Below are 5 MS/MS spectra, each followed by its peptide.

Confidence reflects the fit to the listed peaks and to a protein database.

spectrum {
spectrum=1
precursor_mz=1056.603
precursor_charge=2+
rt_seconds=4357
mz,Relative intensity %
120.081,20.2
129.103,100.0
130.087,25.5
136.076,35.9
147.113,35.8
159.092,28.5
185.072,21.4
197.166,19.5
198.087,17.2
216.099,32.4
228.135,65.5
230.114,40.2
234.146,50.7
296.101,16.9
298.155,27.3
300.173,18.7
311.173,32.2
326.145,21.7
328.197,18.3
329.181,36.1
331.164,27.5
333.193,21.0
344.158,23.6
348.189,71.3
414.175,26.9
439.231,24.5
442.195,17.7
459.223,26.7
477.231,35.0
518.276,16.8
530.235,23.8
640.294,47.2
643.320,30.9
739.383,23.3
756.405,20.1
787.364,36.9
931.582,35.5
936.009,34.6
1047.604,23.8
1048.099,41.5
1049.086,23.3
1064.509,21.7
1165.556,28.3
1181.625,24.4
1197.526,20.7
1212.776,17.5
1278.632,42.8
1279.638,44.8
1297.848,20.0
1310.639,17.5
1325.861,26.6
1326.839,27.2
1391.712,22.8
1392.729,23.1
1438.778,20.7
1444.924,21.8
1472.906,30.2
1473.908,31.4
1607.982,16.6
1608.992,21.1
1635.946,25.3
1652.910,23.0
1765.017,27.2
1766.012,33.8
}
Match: KIFATLTRPLALFYENSK - confident
Matched peaks:
  120.081 immonium F
  129.103 y1-18
  130.087 y1-17
  136.076 immonium Y
  147.113 y1
  234.146 y2
  331.164 y3-17
  348.189 y3
  459.223 y4-18
  477.231 y4
  640.294 y5
  787.364 y6
  931.582 b8
  936.009 y16(2+)
  1047.604 precursor-18(2+)
  1048.099 precursor-17(2+)
  1181.625 y10
  1438.778 y12
  1472.906 b13
  1473.908 b13+i
  1652.910 y14
  1765.017 b15
  1766.012 b15+i

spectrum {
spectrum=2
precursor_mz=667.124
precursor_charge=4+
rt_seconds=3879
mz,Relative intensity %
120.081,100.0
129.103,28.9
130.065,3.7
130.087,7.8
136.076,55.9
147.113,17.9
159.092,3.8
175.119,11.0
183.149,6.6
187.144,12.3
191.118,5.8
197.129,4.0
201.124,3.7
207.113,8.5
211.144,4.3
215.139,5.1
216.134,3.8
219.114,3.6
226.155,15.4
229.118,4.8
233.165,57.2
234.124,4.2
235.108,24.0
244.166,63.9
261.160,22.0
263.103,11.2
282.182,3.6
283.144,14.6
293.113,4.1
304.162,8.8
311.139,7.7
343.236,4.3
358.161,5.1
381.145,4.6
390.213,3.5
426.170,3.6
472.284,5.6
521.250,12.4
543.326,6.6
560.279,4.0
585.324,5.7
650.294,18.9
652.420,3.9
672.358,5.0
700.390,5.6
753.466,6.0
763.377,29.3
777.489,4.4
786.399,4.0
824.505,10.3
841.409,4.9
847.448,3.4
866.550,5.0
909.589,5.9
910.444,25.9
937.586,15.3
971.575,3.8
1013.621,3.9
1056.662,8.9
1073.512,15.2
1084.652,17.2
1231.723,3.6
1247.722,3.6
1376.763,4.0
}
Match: IFATLTRPLALFYENSKLDEVPK - fairly confident
Matched peaks:
  120.081 immonium F
  129.103 y1-18
  130.087 y1-17
  136.076 immonium Y
  147.113 y1
  183.149 int(PL-28)
  187.144 int(TL-28)
  191.118 int(FA-28)
  197.129 int(VP)
  201.124 int(LD-28)
  211.144 int(PL)
  215.139 int(TL)
  216.134 int(SK)
  219.114 int(FA)
  226.155 y2-18
  229.118 int(LD)
  233.165 a2
  244.166 y2
  261.160 b2
  282.182 int(PLA)
  283.144 int(FY-28)
  293.113 int(YE)
  311.139 int(FY)
  343.236 y3
  358.161 int(LDE)
  472.284 y4
  700.390 y6
  1013.621 b9
  1056.662 a10
  1084.652 b10

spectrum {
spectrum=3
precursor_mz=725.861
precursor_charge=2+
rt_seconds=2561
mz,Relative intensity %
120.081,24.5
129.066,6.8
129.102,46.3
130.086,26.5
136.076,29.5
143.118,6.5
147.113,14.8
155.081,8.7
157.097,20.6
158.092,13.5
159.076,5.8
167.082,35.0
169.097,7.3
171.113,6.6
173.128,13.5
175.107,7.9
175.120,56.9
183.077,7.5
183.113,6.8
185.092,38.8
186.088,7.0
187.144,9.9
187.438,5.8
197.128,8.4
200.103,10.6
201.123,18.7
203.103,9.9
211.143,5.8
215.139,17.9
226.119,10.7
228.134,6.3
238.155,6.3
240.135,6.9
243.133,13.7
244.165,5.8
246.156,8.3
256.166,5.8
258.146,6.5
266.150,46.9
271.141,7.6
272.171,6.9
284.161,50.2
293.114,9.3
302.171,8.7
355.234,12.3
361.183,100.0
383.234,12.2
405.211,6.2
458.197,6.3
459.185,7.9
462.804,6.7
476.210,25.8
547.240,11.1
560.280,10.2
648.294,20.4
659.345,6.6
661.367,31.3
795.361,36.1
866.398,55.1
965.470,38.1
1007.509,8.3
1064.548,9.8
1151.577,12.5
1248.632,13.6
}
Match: TTPSVVAFTADGER - confident
Matched peaks:
  120.081 immonium F
  143.118 int(VA-28)
  158.092 y1-17
  171.113 int(VA)
  175.107 a2
  175.120 y1
  185.092 b2-18
  203.103 b2
  266.150 int(PSV-18)
  284.161 int(PSV)
  361.183 y3
  458.197 y4-18
  459.185 y4-17
  476.210 y4
  547.240 y5
  648.294 y6
  795.361 y7
  866.398 y8
  965.470 y9
  1064.548 y10
  1151.577 y11
  1248.632 y12

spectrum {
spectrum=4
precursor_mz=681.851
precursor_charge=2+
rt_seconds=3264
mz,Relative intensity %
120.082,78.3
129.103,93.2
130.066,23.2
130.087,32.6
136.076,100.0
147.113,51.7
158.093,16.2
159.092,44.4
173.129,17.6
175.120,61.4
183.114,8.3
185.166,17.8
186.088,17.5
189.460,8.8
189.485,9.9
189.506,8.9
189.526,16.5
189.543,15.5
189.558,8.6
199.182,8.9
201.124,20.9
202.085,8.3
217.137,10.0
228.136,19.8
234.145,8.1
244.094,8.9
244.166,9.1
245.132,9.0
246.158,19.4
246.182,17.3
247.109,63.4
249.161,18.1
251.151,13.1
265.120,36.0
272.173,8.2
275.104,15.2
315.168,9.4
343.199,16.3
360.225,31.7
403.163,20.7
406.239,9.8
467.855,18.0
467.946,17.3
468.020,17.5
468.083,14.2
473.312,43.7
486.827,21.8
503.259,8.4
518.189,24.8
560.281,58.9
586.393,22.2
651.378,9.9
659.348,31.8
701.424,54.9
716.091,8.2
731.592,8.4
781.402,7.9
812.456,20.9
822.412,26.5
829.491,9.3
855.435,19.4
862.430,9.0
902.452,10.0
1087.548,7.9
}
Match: KADLDMDLLNSK - fairly confident
Matched peaks:
  129.103 y1-18
  130.087 y1-17
  147.113 y1
  183.114 b2-17
  234.145 y2
  315.168 b3

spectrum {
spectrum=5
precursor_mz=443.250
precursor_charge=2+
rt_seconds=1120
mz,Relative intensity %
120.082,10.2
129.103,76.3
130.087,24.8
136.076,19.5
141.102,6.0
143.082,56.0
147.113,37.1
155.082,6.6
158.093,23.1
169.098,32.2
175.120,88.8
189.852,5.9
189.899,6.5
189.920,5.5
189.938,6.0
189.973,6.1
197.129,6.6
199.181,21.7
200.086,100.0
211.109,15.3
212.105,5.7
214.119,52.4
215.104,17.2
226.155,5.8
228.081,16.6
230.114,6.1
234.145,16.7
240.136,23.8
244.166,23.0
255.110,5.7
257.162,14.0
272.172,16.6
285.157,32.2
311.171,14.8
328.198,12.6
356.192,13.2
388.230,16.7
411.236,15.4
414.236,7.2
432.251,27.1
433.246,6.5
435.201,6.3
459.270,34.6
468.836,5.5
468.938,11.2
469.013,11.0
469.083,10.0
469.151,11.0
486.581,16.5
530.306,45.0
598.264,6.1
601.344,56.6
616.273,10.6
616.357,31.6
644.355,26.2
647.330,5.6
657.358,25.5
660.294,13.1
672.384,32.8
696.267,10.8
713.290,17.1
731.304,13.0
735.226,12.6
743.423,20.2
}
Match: AAAAAAAAAAR - confident
Matched peaks:
  143.082 b2
  158.093 y1-17
  175.120 y1
  214.119 b3
  257.162 a4
  285.157 b4
  328.198 a5
  356.192 b5
  388.230 y4
  459.270 y5
  530.306 y6
  601.344 y7
  672.384 y8
  743.423 y9

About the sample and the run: The sample originates from Homo sapiens. Streptavidin then S-protein tandem affinity purification from NETN lysates; SDS-PAGE, Coomassie bands excised, in-gel trypsin digestion; nano RP-HPLC 5-35% acetonitrile gradient; Q Exactive HF positive mode DDA; Mascot search. The proteins were cleaved with trypsin. The mass spectrometer used was Q Exactive HF, with HCD as the fragmentation method.